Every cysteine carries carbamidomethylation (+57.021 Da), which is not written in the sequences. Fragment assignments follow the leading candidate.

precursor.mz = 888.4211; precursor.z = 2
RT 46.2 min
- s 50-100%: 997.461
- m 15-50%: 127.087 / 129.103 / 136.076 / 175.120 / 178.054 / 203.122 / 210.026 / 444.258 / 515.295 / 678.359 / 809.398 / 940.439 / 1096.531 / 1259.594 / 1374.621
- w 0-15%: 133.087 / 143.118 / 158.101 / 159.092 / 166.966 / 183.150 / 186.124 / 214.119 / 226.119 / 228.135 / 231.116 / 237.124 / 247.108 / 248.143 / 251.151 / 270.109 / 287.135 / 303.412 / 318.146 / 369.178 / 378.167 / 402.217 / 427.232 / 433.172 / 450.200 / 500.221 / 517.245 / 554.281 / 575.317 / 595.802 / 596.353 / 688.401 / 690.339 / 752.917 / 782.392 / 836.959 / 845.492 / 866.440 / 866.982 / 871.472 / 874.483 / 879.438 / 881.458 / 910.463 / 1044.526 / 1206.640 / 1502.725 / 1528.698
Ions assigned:
997.461,y9
1096.531,y10
444.258,y4
1374.621,y12
175.120,y1
136.076,immonium Y
809.398,y7
1259.594,y11
515.295,y5
203.122,a2
678.359,y6
940.439,y8
427.232,y4-NH3
231.116,b2
517.245,b4
402.217,b3
500.221,b4-NH3
287.135,internal-K(+43.01)D
450.200,internal-K(+43.01)DY
1528.698,y13-NH3
378.167,internal-DYV
ID: MVK(+43.01)DYVGMMYAPATR
How sure: 90%
Mods: carbamylation on K3
Calculated monoisotopic mass: 1774.8205 Da
Matched intensity: 57%
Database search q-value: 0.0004
Protein: glycogen phosphorylase (glgP, A0A0S4KQH6)
Species: Candidatus Nitrospira
Neutral mass: 1774.828 Da

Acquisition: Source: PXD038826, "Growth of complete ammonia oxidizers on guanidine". This one is from Candidatus Nitrospira inopinata. Proteomics of the comammox bacterium Nitrospira inopinata grown on guanidine or ammonium as sole substrate. The design compares protein expression between the two substrate treatments, with replicate cultures. Proteolysis: trypsin. Acquisition details: instrument Q Exactive HF, fragmentation HCD.